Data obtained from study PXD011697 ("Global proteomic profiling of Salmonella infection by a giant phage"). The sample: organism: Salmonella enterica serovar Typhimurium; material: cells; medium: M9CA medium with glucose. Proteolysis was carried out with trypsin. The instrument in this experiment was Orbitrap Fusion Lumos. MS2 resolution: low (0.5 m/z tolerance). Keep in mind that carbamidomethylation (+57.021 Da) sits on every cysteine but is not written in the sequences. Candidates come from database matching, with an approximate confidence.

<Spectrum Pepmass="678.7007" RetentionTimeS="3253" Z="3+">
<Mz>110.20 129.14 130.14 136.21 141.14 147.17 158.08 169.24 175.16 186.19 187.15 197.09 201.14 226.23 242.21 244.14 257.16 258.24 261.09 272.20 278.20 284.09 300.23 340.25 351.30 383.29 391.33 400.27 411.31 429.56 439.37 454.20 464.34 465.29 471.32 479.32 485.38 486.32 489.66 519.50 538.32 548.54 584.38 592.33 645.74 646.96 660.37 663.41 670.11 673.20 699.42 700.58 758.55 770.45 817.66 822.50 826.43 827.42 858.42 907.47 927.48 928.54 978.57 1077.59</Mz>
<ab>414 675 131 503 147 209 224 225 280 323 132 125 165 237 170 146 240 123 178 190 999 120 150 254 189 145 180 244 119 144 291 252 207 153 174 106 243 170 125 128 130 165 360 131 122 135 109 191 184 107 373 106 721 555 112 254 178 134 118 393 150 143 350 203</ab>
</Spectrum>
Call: YNIKPQNVVAHADIAPQR (confidence 0.99)
Elemental formula: C90H144N28O26; Error: -0.2 ppm; Explained intensity: 46%; Bond coverage: 13 of 17; Precursor neutral mass: 2033.080 Da; Order taken from the database: Y1-N2, P5-N7, P16-Q17
Peaks accounted for: 175.16 -> y1; 400.27 -> y3; 471.32 -> y4; 584.38 -> y5; 699.42 -> y6; 770.45 -> y7; 907.47 -> y8; 978.57 -> y9; 1077.59 -> y10; 758.55 -> y14^2; 822.50 -> y15^2; 278.20 -> b2; 391.33 -> b3; 858.42 -> b7; 479.32 -> b8^2; 158.08 -> y1-NH3; 261.09 -> b2-NH3; 110.20 -> H immonium; 136.21 -> Y immonium; 700.58 -> y6 13C